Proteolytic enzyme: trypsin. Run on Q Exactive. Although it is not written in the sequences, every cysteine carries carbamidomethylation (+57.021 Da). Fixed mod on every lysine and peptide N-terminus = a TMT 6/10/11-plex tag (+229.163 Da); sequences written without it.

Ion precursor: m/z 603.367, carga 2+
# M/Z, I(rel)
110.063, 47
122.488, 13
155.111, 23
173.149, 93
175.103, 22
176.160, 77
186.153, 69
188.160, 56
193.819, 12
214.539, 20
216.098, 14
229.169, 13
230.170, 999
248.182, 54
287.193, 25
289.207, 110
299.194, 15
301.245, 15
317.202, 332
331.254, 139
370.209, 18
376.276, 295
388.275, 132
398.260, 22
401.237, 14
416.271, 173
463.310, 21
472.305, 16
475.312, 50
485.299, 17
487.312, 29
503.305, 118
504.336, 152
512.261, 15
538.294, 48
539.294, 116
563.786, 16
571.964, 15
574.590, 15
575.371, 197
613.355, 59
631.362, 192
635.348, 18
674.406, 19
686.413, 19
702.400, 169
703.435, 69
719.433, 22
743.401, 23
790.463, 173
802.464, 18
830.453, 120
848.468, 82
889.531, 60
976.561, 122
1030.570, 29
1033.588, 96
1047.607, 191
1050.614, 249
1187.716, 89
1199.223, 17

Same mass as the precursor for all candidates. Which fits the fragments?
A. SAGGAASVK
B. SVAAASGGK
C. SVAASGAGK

Option C. The number of matched b and y ions is 4 for A, 8 for B and 10 for C.

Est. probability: 0.95
Identified fragments: 216.10 -> internal ASG | 230.17 -> tag ion | 289.21 -> a1 | 317.20 -> b1 | 376.28 -> y1 | 388.28 -> a2 | 398.26 -> b2-H2O | 416.27 -> b2 | 487.31 -> b3 | 504.34 -> y3 | 631.36 -> y5-NH3 | 674.41 -> a6 | 702.40 -> b6 | 719.43 -> y6 | 790.46 -> y7 | 802.46 -> a8 | 830.45 -> b8 | 889.53 -> y8